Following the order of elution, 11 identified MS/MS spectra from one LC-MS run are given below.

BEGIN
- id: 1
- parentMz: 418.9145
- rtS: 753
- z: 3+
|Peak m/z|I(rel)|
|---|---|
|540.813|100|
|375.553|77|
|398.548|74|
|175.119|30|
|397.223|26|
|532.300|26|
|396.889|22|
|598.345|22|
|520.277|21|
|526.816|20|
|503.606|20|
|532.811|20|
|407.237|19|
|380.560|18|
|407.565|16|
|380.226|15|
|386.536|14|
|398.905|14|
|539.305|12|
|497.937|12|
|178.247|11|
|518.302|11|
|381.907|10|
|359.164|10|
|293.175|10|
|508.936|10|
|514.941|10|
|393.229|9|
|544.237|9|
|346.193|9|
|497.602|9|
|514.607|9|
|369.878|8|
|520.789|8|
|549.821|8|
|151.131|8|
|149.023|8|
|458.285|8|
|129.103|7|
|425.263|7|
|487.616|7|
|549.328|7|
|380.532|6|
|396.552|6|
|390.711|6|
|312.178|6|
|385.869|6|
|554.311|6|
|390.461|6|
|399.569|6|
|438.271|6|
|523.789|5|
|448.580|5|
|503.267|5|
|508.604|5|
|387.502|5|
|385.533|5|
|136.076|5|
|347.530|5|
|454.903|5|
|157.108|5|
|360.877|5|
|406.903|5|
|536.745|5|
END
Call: RRFQKNIHR
Confidence: 0.99
Assignments: 175.119 = y1 +R, 312.178 = y2 +H, 425.263 = y3 +I, 539.305 = y4 +N, 549.821 = y8++, 157.108 = b2++ +RR, 540.813 = b8++, 532.300 = b8-NH3++

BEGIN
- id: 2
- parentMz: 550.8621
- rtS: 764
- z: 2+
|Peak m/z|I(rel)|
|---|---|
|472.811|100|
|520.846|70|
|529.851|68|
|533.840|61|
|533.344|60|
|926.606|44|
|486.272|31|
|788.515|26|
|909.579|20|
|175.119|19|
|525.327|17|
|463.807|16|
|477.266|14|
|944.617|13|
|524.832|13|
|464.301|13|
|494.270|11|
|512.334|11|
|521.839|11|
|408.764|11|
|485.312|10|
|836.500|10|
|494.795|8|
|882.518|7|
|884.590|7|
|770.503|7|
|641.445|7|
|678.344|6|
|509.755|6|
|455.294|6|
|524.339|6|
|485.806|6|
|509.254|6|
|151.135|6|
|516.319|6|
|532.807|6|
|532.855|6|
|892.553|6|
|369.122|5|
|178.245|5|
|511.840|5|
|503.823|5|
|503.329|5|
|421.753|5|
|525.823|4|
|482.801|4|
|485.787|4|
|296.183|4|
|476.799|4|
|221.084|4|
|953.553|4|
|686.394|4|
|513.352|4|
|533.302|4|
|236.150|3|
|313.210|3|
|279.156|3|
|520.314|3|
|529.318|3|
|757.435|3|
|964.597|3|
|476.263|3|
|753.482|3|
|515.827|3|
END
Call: RRFKPIKR
Confidence: 0.99
Assignments: 175.119 = y1 +R, 513.352 = y4 +PIK, 641.445 = y5 +K, 788.515 = y6 +F, 944.617 = y7 +R, 472.811 = y7++, 313.210 = b2 +RR, 926.606 = b7, 463.807 = b7++, 464.301 = y7-NH3++, 296.183 = b2-NH3, 909.579 = b7-NH3, 455.294 = b7-NH3++

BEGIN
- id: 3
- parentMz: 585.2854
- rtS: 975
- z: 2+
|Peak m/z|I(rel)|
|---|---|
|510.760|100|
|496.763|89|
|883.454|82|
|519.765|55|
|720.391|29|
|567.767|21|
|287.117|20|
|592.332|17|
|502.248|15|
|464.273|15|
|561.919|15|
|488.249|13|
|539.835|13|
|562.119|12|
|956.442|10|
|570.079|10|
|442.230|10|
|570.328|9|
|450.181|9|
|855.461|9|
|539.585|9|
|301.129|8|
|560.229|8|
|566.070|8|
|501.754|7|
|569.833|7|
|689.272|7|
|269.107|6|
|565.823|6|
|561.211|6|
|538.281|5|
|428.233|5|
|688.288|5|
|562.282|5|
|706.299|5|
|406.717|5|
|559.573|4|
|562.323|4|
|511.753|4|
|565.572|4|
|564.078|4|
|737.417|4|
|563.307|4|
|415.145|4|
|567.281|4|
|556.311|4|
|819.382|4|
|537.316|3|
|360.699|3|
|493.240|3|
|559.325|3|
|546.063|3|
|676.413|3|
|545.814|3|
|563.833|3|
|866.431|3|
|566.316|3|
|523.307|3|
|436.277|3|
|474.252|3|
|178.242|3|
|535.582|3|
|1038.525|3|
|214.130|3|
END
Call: GRHIQQYHM
Confidence: 0.99
Assignments: 287.117 = y2 +HM, 450.181 = y3 +Y, 706.299 = y5 +QQ, 819.382 = y6 +I, 956.442 = y7 +H, 214.130 = b2 +GR, 464.273 = b4 +HI, 592.332 = b5 +Q, 720.391 = b6 +Q, 360.699 = b6++, 883.454 = b7 +Y, 442.230 = b7++, 510.760 = b8++ +H, 269.107 = y2-H2O, 560.229 = y4-H2O, 561.211 = y4-NH3, 689.272 = y5-NH3, 866.431 = b7-NH3, 501.754 = b8-H2O++, 502.248 = b8-NH3++, 436.277 = a4, 855.461 = a7, 301.129 = int(YH)

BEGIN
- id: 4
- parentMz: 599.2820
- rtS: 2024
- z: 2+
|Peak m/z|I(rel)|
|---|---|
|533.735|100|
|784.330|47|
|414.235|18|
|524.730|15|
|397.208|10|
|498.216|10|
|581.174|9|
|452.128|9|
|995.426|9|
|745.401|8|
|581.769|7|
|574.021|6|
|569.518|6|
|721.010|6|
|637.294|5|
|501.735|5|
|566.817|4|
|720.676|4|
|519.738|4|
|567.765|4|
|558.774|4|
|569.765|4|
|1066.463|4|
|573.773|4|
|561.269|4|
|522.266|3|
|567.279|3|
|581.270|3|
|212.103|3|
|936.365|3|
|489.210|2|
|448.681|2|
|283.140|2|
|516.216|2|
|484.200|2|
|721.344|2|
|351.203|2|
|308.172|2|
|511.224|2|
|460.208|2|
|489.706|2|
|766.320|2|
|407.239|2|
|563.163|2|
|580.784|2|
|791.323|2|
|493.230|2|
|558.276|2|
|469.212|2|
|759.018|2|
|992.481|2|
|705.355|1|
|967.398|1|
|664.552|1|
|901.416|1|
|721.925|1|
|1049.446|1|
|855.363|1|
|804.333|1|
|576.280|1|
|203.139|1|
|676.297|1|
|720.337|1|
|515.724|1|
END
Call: VAHVDDM[+15.9949]PNAL
Confidence: 0.99
Assignments: 203.139 = y2 +AL, 414.235 = y4 +PN, 561.269 = y5 +M[+15.9949], 676.297 = y6 +D, 791.323 = y7 +D, 308.172 = b3 +VAH, 407.239 = b4 +V, 522.266 = b5 +D, 637.294 = b6 +D, 784.330 = b7 +M[+15.9949], 995.426 = b9 +PN, 498.216 = b9++, 1066.463 = b10 +A, 533.735 = b10++, 397.208 = y4-NH3, 766.320 = b7-H2O, 489.210 = b9-H2O++, 489.706 = b9-NH3++, 1049.446 = b10-NH3, 524.730 = b10-H2O++, 567.279 = prec-CH4SO++, 212.103 = int(PN), 283.140 = int(PNA)

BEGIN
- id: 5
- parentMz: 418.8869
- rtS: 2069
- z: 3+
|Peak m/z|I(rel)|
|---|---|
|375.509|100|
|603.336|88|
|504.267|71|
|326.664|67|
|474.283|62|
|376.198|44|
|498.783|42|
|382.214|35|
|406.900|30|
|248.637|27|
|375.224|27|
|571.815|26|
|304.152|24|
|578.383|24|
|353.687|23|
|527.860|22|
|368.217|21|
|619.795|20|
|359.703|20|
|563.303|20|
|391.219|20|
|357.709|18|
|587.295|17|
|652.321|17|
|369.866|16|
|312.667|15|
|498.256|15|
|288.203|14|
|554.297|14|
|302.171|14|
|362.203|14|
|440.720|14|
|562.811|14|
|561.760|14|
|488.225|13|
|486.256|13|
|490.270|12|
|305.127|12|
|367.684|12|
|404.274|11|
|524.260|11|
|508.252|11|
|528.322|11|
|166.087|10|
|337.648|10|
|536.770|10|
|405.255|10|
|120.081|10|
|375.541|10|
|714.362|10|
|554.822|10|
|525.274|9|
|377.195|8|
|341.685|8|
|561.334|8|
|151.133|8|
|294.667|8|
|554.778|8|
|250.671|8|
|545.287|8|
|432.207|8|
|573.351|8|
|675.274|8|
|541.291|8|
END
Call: GRYFQVEVEK
Confidence: 0.99
Assignments: 375.224 = y3 +VEK, 504.267 = y4 +E, 603.336 = y5 +V, 302.171 = y5++, 377.195 = b3 +GRY, 524.260 = b4 +F, 652.321 = b5 +Q, 326.664 = b5++, 376.198 = b6++ +V, 440.720 = b7++ +E, 554.778 = b9++ +VE, 486.256 = y4-H2O, 714.362 = y6-NH3, 367.684 = b6-NH3++, 432.207 = b7-NH3++, 120.081 = imm. F

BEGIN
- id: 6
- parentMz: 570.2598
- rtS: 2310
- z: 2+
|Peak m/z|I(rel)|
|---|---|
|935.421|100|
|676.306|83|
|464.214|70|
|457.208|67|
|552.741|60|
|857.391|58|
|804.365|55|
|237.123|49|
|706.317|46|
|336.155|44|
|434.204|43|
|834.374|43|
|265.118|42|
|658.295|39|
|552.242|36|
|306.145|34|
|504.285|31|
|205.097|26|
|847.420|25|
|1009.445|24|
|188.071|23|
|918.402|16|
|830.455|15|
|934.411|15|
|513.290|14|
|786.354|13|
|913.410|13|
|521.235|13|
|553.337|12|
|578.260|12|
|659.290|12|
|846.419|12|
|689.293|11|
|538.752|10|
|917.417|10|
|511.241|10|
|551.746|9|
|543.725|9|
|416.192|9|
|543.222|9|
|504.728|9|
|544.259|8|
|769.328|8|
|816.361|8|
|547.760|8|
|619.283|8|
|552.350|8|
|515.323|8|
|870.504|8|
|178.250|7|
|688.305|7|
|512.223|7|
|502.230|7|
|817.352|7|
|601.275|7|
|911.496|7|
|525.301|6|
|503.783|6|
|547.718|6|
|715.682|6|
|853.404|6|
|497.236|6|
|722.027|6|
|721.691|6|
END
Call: TYAQGGQQTW
Confidence: 0.99
Assignments: 205.097 = y1 +W, 306.145 = y2 +T, 434.204 = y3 +Q, 619.283 = y5 +GQ, 676.306 = y6 +G, 804.365 = y7 +Q, 265.118 = b2 +TY, 336.155 = b3 +A, 464.214 = b4 +Q, 521.235 = b5 +G, 578.260 = b6 +G, 706.317 = b7 +Q, 834.374 = b8 +Q, 935.421 = b9 +T, 416.192 = y3-H2O, 601.275 = y5-H2O, 658.295 = y6-H2O, 786.354 = y7-H2O, 857.391 = y8-H2O, 688.305 = b7-H2O, 689.293 = b7-NH3, 816.361 = b8-H2O, 817.352 = b8-NH3, 917.417 = b9-H2O, 918.402 = b9-NH3, 237.123 = a2

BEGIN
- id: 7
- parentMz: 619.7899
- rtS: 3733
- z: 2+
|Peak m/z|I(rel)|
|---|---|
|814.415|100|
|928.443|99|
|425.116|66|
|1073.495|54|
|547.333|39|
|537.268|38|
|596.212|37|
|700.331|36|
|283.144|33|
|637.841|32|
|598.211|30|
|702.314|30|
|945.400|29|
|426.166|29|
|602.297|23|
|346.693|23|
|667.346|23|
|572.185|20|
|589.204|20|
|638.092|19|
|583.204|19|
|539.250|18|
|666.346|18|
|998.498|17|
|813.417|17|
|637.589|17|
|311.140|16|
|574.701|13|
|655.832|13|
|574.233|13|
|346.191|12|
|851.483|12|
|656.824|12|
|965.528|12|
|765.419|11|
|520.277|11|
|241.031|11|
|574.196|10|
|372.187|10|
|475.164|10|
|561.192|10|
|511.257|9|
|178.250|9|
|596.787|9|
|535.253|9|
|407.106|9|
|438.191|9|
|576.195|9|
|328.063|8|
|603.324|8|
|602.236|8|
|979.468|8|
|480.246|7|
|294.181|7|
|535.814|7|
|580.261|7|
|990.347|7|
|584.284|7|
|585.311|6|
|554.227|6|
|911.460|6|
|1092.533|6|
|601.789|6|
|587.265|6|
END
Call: FYDLYGGEKF
Confidence: 0.99
Assignments: 294.181 = y2 +KF, 480.246 = y4 +GE, 537.268 = y5 +G, 700.331 = y6 +Y, 813.417 = y7 +L, 928.443 = y8 +D, 311.140 = b2 +FY, 426.166 = b3 +D, 539.250 = b4 +L, 702.314 = b5 +Y, 945.400 = b8 +GGE, 1073.495 = b9 +K, 283.144 = a2, 511.257 = a4, 372.187 = int(GGEK)

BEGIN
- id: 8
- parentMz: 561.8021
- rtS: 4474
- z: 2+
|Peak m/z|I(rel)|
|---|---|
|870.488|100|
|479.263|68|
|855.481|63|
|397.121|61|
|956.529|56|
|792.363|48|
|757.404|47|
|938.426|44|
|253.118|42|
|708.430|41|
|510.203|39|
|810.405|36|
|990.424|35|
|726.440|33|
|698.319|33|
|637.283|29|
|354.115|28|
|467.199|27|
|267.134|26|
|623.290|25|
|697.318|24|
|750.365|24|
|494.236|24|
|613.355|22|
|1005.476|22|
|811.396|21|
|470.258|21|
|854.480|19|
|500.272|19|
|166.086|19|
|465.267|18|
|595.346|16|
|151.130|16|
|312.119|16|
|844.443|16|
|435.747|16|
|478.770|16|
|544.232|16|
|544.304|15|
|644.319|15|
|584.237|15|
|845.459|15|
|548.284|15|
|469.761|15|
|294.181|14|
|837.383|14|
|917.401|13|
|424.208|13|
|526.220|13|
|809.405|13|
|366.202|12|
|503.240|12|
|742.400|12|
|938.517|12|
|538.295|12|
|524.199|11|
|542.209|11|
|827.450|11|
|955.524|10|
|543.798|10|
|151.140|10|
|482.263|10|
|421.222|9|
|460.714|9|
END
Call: GRMGIEILSF
Confidence: 0.90
Assignments: 166.086 = y1 +F, 253.118 = y2 +S, 366.202 = y3 +L, 644.319 = b6, 757.404 = b7 +I, 870.488 = b8 +L, 435.747 = b8++, 479.263 = b9++ +S, 470.258 = b9-H2O++

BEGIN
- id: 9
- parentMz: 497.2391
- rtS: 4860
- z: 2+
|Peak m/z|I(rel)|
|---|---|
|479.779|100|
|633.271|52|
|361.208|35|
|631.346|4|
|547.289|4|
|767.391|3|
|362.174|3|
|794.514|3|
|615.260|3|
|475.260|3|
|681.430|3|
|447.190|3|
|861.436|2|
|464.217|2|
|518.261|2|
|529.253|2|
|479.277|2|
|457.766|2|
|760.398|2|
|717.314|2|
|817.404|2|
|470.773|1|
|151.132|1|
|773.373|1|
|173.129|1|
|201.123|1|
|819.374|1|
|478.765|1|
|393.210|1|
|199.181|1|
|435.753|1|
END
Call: SLDMWSVGV
Confidence: 0.99
Assignments: 361.208 = y4, 547.289 = y5 +W, 201.123 = b2 +SL, 447.190 = b4 +DM, 633.271 = b5 +W, 819.374 = b7 +SV, 615.260 = b5-H2O, 173.129 = a2

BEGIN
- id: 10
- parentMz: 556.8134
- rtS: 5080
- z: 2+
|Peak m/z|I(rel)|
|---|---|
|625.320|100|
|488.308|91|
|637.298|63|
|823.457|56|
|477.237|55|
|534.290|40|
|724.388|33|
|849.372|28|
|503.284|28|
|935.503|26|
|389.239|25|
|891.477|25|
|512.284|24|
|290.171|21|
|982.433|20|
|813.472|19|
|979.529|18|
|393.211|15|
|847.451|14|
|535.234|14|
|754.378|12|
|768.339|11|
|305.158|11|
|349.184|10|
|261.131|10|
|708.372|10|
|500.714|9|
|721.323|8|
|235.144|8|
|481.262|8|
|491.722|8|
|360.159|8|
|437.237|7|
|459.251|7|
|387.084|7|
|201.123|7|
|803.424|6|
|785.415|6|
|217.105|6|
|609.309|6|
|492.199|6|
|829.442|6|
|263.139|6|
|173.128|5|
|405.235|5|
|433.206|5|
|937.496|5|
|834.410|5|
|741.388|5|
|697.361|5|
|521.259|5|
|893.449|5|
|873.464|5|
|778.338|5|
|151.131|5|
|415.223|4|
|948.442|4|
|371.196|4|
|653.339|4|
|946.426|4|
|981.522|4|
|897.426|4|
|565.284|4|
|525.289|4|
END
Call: ADIPEVVVSLA
Confidence: 0.90
Assignments: 290.171 = y3 +SLA, 389.239 = y4 +V, 488.308 = y5 +V, 813.472 = y8 +PEV, 625.320 = b6, 724.388 = b7 +V, 823.457 = b8 +V
Likely interfering peptide: TYPAGFMDVI, charge 2, m/z 557.27; its peaks: 433.206 = b4, 477.237 = y4, 637.298 = b6, 768.339 = b7, 982.433 = b9

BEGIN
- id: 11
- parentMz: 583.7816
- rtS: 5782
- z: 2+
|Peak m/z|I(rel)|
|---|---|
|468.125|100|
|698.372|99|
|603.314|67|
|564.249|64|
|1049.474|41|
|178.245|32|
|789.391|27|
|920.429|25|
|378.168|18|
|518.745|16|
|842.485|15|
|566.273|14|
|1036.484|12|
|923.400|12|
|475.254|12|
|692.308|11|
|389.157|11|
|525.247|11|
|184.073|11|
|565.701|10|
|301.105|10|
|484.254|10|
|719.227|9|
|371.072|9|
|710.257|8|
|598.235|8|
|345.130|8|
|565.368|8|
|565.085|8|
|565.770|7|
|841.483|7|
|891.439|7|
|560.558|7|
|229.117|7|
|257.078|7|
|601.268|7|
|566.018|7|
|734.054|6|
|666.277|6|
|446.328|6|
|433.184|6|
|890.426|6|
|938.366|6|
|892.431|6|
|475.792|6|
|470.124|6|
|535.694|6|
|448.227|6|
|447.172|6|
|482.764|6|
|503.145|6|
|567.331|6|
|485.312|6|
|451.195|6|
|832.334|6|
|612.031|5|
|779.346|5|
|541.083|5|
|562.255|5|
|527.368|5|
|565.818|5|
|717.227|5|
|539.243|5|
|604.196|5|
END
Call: VFDLQWMEV
Confidence: 0.99
Assignments: 378.168 = y3 +MEV, 564.249 = y4 +W, 692.308 = y5 +Q, 475.254 = b4, 603.314 = b5 +Q, 789.391 = b6 +W, 920.429 = b7 +M, 1049.474 = b8 +E, 229.117 = y2-H2O, 892.431 = a7, 447.172 = int(WME)

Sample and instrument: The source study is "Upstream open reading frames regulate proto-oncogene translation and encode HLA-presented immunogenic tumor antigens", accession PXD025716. The sample originates from Homo sapiens. Experimental condition: material: CD34-enriched hematopoietic progenitor cells from mobilized blood; clinical group: benign (no hematological malignancy); extract: HLA class I peptides (W6/32 immunoaffinity); method: nano-LC-MS/MS, Orbitrap Fusion Lumos, CID, positive. Digestion: none; peptides measured without protease treatment. Note that fragmentation was by CID.